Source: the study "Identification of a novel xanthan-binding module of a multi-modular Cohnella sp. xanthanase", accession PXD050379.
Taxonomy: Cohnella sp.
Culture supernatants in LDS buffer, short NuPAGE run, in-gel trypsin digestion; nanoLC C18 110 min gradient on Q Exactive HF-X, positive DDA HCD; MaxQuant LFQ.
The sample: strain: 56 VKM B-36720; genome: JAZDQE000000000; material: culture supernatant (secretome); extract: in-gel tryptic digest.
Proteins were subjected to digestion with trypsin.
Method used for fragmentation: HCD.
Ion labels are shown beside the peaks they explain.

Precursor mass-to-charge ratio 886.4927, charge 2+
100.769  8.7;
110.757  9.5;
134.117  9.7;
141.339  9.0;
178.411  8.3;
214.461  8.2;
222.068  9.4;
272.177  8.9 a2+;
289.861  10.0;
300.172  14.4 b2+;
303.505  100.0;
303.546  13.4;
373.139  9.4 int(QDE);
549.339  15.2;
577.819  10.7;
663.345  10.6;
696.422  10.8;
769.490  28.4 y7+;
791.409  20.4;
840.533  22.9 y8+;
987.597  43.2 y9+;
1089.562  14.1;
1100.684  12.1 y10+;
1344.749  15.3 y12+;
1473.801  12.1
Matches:
1) IWQDEIFAPVLSVVR	fairly high, 90%
Elemental formula: C84H130N20O22
Error: +2.3 ppm
Matched intensity: 36%
Backbone bonds with an ion: 6 of 14
Source protein: Malonate-semialdehyde dehydrogenase (iolA, A0A3D9IME2)
Protein positions: 380-394
Neutral mass: 1770.971 Da